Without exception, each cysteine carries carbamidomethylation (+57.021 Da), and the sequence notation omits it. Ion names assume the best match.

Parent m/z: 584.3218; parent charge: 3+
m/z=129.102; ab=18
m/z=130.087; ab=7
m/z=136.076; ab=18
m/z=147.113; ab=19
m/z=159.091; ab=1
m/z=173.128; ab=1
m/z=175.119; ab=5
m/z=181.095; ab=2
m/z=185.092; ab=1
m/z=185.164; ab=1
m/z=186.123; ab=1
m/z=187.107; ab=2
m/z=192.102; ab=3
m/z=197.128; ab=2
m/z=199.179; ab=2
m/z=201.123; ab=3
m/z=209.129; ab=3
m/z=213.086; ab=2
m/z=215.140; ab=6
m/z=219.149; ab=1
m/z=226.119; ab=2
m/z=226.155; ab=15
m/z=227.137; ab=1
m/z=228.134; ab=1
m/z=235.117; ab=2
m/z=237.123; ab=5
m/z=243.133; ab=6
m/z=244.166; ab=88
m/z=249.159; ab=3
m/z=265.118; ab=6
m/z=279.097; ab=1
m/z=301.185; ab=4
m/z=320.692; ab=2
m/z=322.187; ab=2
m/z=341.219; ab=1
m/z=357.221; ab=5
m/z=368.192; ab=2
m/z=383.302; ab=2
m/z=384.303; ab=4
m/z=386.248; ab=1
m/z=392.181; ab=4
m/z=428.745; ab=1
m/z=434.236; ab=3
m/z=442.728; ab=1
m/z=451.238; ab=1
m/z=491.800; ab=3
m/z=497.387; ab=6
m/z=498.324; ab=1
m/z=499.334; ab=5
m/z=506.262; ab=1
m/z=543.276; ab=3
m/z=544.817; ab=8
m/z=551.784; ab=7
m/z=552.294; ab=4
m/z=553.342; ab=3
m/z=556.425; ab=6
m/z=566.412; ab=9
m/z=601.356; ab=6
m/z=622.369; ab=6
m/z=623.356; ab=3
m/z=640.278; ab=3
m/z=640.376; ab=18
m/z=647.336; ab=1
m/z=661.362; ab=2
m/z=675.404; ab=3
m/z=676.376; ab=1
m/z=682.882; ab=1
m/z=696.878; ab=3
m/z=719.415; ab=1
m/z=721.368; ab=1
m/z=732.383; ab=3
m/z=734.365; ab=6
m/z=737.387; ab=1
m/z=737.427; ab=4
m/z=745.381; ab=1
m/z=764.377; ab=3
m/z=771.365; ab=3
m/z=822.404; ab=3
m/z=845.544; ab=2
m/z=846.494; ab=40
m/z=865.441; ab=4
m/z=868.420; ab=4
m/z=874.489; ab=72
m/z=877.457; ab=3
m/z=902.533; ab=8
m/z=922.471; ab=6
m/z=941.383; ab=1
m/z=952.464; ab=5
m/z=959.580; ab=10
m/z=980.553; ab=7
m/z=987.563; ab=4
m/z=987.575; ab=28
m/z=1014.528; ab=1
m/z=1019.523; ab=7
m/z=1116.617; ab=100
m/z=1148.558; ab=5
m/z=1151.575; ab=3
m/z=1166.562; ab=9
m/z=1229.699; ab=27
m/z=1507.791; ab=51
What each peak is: y1+ at 147.11 | y2+ at 244.17 | y6+ at 764.38 | y7+ at 877.46 | y8+ at 1014.53 | b2+ at 201.12 | b3+ at 357.22 | b5+ at 553.34 | b6+ at 640.38 | b6++ at 320.69 | b7+ at 737.43 | b8+ at 874.49 | b9+ at 987.58 | b10+ at 1116.62 | b11+ at 1229.70 | b12++ at 696.88 | b13+ at 1507.79 | y1-H2O+ at 129.10 | y1-NH3+ at 130.09 | y2-H2O+ at 226.16 | y2-NH3+ at 227.14 | b6-H2O+ at 622.37 | b6-NH3+ at 623.36 | b7-H2O+ at 719.42 | b8-H2O++ at 428.75 | b13-H2O++ at 745.38 | a2+ at 173.13 | a8+ at 846.49 | a9+ at 959.58 | int. SP at 185.09 | int. VS at 187.11 | int. PV at 197.13 | int. DP at 213.09 | int. LE-CO at 215.14 | int. PH at 235.12 | int. LE at 243.13 | int. YD at 279.10 | int. IYD at 392.18 | immonium Y at 136.08
Best match: LSRPVSPHLEIYDPK
Chance of being right: 99%
Molecular formula: C80H127N21O23
Monoisotopic mass: 1749.9414 Da
Precursor mass error: +1.3 ppm
Backbone bonds with an ion: 12 of 14
Measured neutral mass: 1749.944 Da

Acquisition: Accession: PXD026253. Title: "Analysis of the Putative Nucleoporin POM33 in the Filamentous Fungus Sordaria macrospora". Taxonomy: Sordaria macrospora. Sample conditions: material: mycelium; medium: biomalt maize medium (BMM), liquid; time: 3 days growth; extract: anti-TagRFP-T pulldown, in-gel tryptic digest. Enzyme used for proteolysis: trypsin. The mass spectrometer used for acquisition was Q Exactive HF. Multiply charged fragments may be listed at their singly charged m/z, since the data were charge-deconvoluted.